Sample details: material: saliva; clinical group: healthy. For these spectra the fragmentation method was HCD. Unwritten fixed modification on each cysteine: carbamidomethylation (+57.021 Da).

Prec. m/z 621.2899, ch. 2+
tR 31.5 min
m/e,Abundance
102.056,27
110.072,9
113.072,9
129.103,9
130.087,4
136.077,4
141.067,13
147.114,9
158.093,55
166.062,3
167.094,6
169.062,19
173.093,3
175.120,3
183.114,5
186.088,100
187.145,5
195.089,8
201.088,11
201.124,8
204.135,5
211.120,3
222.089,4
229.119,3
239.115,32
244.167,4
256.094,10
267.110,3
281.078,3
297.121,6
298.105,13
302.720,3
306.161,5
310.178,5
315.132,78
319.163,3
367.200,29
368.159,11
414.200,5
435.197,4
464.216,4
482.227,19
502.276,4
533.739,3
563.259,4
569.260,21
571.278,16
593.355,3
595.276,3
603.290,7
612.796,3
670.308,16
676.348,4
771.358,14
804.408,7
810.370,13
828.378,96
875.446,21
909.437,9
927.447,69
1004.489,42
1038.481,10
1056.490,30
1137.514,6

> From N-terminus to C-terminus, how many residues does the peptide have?
It has 12 residues.

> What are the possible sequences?
  NAEVGTTSN(deam)GYK [99%]

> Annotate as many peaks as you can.
E immonium: 102.056
y1-H2O: 129.103
y1-NH3: 130.087
Y immonium: 136.077
y1: 147.114
a2: 158.093
b2-NH3: 169.062
int. AE-CO: 173.093
b2: 186.088
int. AE: 201.088
int. EV-CO: 201.124
int. EV: 229.119
b3-H2O: 297.121
b3-NH3: 298.105
y2: 310.178
b3: 315.132
y3: 367.200
b4: 414.200
y4-H2O: 464.216
y4: 482.227
y5: 569.260
y6: 670.308
y7: 771.358
y8-H2O: 810.370
y8: 828.378
y9-H2O: 909.437
y9: 927.447
y10-H2O: 1038.481
y10: 1056.490

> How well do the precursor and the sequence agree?
The expected m/z is 621.2859, making the error +6.5 ppm.

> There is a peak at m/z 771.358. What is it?
At m/z 771.358 the ion is y7, which denotes the last 7 residues (TTSNGYK), charge 1+.

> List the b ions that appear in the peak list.
b2, b3 and b4.